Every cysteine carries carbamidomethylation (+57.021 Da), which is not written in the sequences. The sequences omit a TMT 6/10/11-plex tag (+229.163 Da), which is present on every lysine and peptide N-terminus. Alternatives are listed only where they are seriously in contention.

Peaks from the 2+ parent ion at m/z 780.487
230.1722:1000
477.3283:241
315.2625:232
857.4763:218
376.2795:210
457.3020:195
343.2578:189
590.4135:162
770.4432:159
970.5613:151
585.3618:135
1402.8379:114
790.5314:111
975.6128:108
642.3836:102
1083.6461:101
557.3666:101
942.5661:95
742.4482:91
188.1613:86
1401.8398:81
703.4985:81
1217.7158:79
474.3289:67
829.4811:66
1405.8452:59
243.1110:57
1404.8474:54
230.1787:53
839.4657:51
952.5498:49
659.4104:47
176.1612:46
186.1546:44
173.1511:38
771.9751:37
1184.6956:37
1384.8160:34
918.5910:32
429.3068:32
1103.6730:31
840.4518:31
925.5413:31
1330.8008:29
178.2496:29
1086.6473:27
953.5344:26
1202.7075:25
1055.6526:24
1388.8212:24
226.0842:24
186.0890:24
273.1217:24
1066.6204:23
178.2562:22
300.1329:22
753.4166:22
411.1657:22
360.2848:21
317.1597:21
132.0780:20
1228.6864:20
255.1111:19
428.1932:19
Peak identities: 230.1722 whole tag; 477.3283 y2; 315.2625 a1; 857.4763 b6; 376.2795 y1; 457.3020 b2; 343.2578 b1; 590.4135 y3; 770.4432 b5; 970.5613 b7; 585.3618 b3; 790.5314 y5; 975.6128 y7; 642.3836 b4; 1083.6461 b8; 557.3666 a3; 942.5661 a7; 742.4482 a5; 703.4985 y4; 1217.7158 y9; 829.4811 a6; 243.1110 int NQ; 839.4657 b6-18; 952.5498 b7-18; 771.9751 parent-17^2; 1184.6956 b9; 918.5910 y6; 429.3068 a2; 1103.6730 y8; 840.4518 b6-17; 1086.6473 y8-17; 953.5344 b7-17; 1055.6526 a8; 186.0890 int QG; 273.1217 int GQS; 1066.6204 b8-17; 300.1329 int NQG; 753.4166 b5-17; 255.1111 int GQS-18; 428.1932 int NQGQ
Top hit: INQGQSLLTK
Confidence: very high
Elemental formula: C63[13C]8H124N16[15N]2O20
Calculated monoisotopic mass: 1558.9448 Da
Order not fixed by the main ion series: none

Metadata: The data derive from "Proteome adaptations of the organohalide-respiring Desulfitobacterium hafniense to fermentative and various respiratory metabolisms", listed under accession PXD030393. Derived from Desulfitobacterium hafniense DCB-2. Conditions of this sample: strain: DCB-2; material: cells; extract: OFF-Gel peptide fraction; fraction: 12. The enzyme used for digestion was trypsin. Fragment spectra were generated by HCD and measured on Orbitrap Fusion Lumos.